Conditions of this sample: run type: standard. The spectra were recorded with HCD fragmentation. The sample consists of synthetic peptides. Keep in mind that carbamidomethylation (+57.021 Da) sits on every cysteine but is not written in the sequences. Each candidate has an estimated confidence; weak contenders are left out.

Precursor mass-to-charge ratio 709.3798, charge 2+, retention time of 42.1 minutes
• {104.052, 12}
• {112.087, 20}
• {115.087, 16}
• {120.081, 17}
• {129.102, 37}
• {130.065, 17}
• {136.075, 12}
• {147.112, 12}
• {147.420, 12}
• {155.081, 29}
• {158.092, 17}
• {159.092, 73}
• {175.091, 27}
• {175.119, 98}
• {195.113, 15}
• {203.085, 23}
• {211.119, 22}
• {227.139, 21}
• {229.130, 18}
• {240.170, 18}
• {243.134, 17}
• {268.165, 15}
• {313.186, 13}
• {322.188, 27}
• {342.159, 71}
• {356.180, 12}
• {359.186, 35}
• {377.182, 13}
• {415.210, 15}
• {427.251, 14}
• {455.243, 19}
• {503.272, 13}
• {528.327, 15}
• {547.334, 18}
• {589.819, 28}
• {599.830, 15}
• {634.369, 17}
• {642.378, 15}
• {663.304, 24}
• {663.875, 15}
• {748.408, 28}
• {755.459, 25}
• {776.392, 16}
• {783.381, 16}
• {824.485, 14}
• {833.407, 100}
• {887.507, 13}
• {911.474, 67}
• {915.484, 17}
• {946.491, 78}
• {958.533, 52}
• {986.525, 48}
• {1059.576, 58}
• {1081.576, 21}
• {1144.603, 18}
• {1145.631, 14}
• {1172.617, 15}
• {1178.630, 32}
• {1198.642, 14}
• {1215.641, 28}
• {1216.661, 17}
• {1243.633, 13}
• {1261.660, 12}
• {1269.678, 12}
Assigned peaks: 104.052 -> imm M; 112.087 -> imm R-NH3; 158.092 -> y1-NH3; 159.092 -> imm W; 175.091 -> a2; 175.119 -> y1; 203.085 -> b2; 229.130 -> y2-NH3; 342.159 -> b3-NH3; 359.186 -> b3; 415.210 -> y3-NH3; 455.243 -> b4-NH3; 503.272 -> y4; 599.830 -> y10-NH3²⁺; 642.378 -> b6; 663.304 -> y5; 755.459 -> b7; 776.392 -> y6; 833.407 -> y7; 915.484 -> b8; 946.491 -> y8; 958.533 -> a9; 986.525 -> b9; 1059.576 -> y9; 1198.642 -> y10-NH3; 1215.641 -> a11; 1243.633 -> b11; 1269.678 -> y11-NH3
Assignment: MARLLGLCAWAR
Probability: 99%
Theoretical neutral mass: 1416.7482 Da
Residues the ladder does not order: M1-A2, W10-A11